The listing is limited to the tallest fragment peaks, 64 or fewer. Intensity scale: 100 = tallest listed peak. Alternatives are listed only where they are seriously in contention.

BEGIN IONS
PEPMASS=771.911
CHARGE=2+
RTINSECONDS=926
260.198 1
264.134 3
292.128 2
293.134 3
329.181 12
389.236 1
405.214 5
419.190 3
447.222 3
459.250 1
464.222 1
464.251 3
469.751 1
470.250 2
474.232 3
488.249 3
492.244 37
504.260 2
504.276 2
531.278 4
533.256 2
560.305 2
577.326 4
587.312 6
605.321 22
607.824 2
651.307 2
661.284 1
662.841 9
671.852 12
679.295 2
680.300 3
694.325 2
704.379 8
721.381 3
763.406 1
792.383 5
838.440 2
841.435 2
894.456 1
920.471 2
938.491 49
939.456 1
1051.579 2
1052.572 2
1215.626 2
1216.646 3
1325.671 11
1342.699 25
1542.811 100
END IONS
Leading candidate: TVQYIPHVTDEIK
Reliability: 99%
Calculated monoisotopic mass: 1541.8090 Da
Intensity explained: 86%
Cleavages seen: 11 of 12
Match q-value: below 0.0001
Source protein: CTP synthase (pyrG, B2ULX0)
Species: Akkermansia muciniphila
Residues whose order the peaks leave open: I12-K13
Fragment matches: 260.198 y2, 389.236 y3, 504.260 y4, 704.379 y6, 841.435 y7, 1051.579 y9, 607.824 y10^2+, 1342.699 y11, 671.852 y11^2+, 721.381 y12^2+, 329.181 b3, 492.244 b4, 605.321 b5, 938.491 b8, 469.751 b8^2+, 920.471 y8-18, 1325.671 y11-17, 662.841 y11-18^2+, 474.232 b4-18, 587.312 b5-18, 464.251 a4, 763.406 prec-17^2+, 1542.811 prec, 264.134 int. QY-28, 292.128 int. QY, 405.214 int. QYI, 504.276 int. VQYI

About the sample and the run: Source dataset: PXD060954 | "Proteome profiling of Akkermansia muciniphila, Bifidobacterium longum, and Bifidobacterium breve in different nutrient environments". The sample material stems from Akkermansia muciniphila ATCC BAA-835. The proteins were cleaved with trypsin. The mass spectrometer used for acquisition was timsTOF Pro.